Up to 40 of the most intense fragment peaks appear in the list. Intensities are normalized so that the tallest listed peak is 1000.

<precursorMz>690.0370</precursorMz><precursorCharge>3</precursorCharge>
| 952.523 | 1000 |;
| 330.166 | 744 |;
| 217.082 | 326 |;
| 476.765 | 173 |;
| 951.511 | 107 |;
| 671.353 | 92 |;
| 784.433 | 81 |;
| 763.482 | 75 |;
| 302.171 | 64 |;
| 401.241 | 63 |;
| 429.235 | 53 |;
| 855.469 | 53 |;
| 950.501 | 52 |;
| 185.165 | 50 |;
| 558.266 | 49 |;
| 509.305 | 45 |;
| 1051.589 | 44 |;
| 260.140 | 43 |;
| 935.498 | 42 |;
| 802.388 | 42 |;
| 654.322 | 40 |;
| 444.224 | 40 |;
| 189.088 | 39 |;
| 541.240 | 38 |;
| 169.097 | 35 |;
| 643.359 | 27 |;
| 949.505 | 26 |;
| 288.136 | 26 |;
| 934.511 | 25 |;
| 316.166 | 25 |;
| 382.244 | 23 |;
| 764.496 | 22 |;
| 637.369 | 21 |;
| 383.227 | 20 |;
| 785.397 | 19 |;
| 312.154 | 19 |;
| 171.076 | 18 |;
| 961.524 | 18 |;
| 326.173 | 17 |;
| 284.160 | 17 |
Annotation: nothing assigned
Peptide call: no peptide assigned
Neutral mass: 2067.089 Da

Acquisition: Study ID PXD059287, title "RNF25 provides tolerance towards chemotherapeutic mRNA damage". The sample originates from Homo sapiens. Proteins were digested with trypsin. Instrument and fragmentation method: Q Exactive Plus, HCD.